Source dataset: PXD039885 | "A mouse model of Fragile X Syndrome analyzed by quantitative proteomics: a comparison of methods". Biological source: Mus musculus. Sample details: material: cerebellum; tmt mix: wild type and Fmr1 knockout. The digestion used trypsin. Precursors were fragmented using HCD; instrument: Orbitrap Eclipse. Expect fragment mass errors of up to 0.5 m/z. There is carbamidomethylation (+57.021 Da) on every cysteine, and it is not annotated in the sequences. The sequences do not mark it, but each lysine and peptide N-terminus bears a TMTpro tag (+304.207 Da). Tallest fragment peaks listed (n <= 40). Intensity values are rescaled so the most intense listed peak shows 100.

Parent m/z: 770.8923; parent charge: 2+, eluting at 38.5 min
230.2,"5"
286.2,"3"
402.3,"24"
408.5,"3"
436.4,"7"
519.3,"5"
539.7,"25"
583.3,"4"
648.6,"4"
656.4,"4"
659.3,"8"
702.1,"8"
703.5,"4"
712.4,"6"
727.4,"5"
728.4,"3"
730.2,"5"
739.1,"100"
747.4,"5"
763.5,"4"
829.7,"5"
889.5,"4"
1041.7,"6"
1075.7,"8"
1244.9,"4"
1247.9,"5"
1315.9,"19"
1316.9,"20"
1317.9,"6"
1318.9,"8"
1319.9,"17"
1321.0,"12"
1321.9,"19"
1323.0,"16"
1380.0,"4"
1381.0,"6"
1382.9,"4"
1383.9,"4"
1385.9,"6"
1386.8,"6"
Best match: MM[Oxidation]EVAAADVQR, 60%; alternatively M[Oxidation]MEVAAADVQR, 30%
Same sequence; the site is what is uncertain.
Protein match: Cytosolic non-specific dipeptidase (Cndp2, Q9D1A2) | Protein positions: 44-54 | Organism: Mus musculus | Precursor neutral mass: 1539.770 Da
Peak labels (top candidate): {"y3+": 402.3, "a1+": 408.5, "b1+": 436.4, "b2+": 583.3, "y6+": 659.3, "y7+": 730.2, "y8+": 829.7}